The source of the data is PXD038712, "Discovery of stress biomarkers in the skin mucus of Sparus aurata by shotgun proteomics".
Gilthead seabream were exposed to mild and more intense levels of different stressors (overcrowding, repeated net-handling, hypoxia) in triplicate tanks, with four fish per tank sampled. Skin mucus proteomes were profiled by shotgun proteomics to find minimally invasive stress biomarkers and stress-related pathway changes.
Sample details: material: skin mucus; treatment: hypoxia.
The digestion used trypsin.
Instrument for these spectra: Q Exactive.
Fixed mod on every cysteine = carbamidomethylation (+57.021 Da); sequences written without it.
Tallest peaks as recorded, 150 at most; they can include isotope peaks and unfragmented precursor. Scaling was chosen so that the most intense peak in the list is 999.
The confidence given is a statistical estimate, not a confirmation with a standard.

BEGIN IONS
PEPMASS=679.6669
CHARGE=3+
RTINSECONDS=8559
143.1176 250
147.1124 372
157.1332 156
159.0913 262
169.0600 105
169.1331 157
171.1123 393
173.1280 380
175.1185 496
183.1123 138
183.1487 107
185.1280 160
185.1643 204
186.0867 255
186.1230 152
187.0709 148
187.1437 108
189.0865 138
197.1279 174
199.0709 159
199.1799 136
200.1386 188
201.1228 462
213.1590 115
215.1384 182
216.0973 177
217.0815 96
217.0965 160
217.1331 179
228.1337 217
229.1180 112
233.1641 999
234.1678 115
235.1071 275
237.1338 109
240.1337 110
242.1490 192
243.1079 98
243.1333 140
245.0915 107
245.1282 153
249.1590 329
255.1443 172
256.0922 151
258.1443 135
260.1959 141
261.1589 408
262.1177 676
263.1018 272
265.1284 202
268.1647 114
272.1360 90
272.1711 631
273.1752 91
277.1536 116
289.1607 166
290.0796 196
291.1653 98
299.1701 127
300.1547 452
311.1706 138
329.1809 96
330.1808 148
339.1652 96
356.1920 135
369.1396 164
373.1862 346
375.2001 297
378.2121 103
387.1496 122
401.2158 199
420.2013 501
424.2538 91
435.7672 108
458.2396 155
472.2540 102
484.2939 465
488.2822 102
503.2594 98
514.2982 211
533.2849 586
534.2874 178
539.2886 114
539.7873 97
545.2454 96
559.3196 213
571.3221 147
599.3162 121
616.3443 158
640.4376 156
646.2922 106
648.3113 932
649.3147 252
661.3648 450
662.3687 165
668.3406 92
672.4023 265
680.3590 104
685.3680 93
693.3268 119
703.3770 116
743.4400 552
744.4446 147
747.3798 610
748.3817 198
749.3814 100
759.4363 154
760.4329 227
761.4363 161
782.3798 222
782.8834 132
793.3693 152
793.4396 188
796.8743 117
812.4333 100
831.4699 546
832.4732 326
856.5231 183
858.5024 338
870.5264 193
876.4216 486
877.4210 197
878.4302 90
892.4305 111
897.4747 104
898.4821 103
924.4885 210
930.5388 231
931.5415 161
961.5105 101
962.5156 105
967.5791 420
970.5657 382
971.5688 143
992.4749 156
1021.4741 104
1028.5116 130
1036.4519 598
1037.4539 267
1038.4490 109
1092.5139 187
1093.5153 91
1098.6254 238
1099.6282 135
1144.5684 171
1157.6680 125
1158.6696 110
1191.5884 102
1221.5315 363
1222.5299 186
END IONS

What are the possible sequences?
FNLAGLSIGQCEVDIMNR
Probability: 99%

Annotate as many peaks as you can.
y1: 175.12
y2: 289.16
y3: 420.20
y4: 533.28
y5: 648.31
y6: 747.38
y7: 876.42
y8: 1036.45
y10: 1221.53
b2: 262.12
b3: 375.20
b5: 503.26
b6: 616.34
b7: 703.38
y2-NH3: 272.14
b2-NH3: 245.09
b6-NH3: 599.32
b7-H2O: 685.37
int(GLS-H2O): 240.13
int(LAG): 242.15
int(GLS): 258.14
int(NLA): 299.17
int(AGLS): 329.18
int(NLAG): 356.19
y4 M+1: 534.29
y5 M+1: 649.31
y6 M+1: 748.38
y6 M+2: 749.38
y7 M+1: 877.42
y8 M+1: 1037.45
y8 M+2: 1038.45
y10 M+1: 1222.53
Likely also present: LGEIAEQHNLVAVFLEPR/3 at m/z 679.04, with b2 171.11, y2 272.17, b3 300.15, y3 401.22, y4 514.30, y5 661.36, y6 760.43, y7 831.47, b8 878.43, y8 930.54, b9 992.47, y10 1157.67